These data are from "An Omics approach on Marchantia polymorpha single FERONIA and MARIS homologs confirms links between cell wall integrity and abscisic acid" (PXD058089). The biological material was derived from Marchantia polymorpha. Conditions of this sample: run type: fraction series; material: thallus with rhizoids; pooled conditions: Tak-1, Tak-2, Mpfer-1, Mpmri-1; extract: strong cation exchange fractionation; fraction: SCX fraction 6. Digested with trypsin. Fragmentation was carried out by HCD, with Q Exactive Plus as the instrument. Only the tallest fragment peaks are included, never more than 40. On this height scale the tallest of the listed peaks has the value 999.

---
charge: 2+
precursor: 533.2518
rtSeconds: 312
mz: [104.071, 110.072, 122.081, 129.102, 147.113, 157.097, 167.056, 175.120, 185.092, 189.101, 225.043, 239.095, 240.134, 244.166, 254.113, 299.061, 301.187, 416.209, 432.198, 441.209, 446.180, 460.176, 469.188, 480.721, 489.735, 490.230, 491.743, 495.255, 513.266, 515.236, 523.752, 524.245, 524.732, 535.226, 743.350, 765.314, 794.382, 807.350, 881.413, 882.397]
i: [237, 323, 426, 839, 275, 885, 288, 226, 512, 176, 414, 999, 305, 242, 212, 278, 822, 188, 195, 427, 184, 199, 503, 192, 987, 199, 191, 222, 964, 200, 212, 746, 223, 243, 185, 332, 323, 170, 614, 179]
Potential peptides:
- SPSGSHPN(+0.98)GPK, 0.99
PTMs: deamidation on N8 | Chemical formula: C44H68N14O17 | Calculated mass: 1064.4887 Da | Precursor error: +0.3 ppm | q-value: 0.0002 | Order taken from the database: G4-H6, P7-N8
Peak labels: {"147.113": "y1", "244.166": "y2", "301.187": "y3", "513.266": "y5", "794.382": "y8", "881.413": "y9", "441.209": "y9(2+)", "489.735": "y10(2+)", "185.092": "b2", "765.314": "b8", "129.102": "y1-H2O", "254.113": "b3-H2O", "535.226": "b6-H2O", "157.097": "a2", "524.245": "parent-H2O(2+)", "110.072": "Imm-H"}